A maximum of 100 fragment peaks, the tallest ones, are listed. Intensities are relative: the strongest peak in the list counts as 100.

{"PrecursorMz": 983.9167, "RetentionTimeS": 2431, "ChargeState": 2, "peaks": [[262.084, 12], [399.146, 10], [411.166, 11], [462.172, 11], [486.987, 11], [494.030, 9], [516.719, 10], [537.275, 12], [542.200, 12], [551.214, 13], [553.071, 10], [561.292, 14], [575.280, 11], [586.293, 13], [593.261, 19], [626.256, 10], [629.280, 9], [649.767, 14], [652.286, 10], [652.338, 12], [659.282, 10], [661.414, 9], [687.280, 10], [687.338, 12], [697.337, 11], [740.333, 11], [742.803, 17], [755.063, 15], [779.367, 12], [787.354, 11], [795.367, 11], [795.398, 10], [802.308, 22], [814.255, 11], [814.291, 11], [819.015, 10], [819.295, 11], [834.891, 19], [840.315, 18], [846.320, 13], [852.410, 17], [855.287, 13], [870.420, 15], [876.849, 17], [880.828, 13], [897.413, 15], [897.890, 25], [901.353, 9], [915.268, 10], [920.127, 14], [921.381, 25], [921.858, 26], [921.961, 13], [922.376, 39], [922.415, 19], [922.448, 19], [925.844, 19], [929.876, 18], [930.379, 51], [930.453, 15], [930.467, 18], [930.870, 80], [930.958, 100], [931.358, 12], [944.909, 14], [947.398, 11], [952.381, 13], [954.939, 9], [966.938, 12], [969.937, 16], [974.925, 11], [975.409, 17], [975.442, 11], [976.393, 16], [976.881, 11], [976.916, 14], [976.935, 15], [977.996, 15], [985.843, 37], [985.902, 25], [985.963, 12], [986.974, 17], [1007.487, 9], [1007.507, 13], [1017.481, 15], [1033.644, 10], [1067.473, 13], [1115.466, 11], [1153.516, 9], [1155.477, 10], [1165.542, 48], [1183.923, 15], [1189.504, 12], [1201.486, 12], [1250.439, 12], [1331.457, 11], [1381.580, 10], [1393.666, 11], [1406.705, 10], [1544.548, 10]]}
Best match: (+57.02)-DTFEHDPSESIDEFNK, 0.30; DTFEH(+57.02)DPSESIDEFNK, 0.05; another sequence or form, 0.65
Same sequence; the site is what is uncertain.
Precursor neutral mass: 1965.819 Da
Annotation for the leading candidate:
  537.275 y4
  652.286 y5
  659.282 a5
  687.280 b5
  802.308 b6
  852.410 y7
  897.890 y15^2
  974.925 prec-H2O^2
  975.409 prec-NH3^2
  1165.542 y10

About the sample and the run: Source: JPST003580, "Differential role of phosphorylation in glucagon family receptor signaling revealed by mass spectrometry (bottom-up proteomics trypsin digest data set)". Derived from Homo sapiens. Cleaved with trypsin.